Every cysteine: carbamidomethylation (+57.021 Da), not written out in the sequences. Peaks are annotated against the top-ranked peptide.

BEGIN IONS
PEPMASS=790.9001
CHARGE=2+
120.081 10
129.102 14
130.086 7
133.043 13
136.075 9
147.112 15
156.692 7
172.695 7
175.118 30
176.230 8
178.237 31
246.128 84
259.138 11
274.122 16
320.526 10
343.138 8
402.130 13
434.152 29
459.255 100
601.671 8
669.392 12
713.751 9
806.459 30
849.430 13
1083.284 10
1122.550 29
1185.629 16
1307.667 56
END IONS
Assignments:
129.102 → y1-H2O
130.086 → y1-NH3
133.043 → a1
147.112 → y1
246.128 → a2
274.122 → b2
434.152 → b3
459.255 → y4
669.392 → y6
806.459 → y7
1122.550 → b9
1307.667 → y11
Peptide call: CICLLDHPIPNTK, 99%
Mods: only the fixed ones; Chemical formula: C68H113N19O20S2; Theoretical neutral mass: 1579.7851 Da; Mass error: +0.4 ppm; Bonds covered: 6 of 12; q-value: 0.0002; Order not shown by the fragments: C1-I2, L4-D6, P8-I9, P10-T12

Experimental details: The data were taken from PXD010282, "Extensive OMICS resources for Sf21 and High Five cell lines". Organisms in this study: Spodoptera frugiperda and Trichoplusia ni. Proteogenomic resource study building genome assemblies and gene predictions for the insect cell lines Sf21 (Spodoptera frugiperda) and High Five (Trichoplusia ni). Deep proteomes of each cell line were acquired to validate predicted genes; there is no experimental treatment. Experimental condition: strain: High Five; material: cells; extract: tryptic peptides, high pH reversed-phase prefractionated; method: MaxQuant Andromeda peak list, HCD FTMS. Proteins were subjected to digestion with trypsin. The software merged each recognised isotope cluster into one peak at charge 1.